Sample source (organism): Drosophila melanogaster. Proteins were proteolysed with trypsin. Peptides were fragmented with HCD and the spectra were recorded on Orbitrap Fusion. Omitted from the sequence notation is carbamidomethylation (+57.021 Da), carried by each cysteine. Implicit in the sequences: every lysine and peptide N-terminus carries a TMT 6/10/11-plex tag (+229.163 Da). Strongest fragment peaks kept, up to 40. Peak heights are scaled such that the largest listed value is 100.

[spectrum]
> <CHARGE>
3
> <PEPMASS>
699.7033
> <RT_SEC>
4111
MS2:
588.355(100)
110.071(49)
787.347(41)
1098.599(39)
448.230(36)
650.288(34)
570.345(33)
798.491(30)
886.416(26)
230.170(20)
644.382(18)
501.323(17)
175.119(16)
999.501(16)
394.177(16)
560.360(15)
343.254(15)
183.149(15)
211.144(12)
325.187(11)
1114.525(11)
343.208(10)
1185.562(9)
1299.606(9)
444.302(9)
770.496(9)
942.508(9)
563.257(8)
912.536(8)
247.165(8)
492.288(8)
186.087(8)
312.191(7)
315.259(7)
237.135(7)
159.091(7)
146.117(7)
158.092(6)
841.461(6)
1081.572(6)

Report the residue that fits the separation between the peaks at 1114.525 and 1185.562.
Gap: 71.037 | Match: alanine (A) | Residue mass: 71.037

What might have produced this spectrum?
  ITGSPLNADIVHSDWSR, confident

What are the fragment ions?
mz,ion
110.07,imm. H
158.09,y1-NH3
159.09,imm. W
175.12,y1
183.15,int. PL-CO
186.09,int. NA
211.14,int. PL
230.17,cleaved tag
237.14,int. VH
315.26,a1
325.19,int. PLN
343.25,b1
394.18,y6++
444.30,b2
448.23,y3
501.32,b3
560.36,a4
563.26,y4
570.35,b4-H2O
588.36,b4
650.29,y5
770.50,a6
787.35,y6
798.49,b6
886.42,y7
912.54,b7
999.50,y8
1081.57,b9-NH3
1098.60,b9
1114.53,y9
1185.56,y10
1299.61,y11

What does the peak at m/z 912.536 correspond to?
That peak, m/z 912.536, is b7: the first 7 residues (ITGSPLN), charge 1+.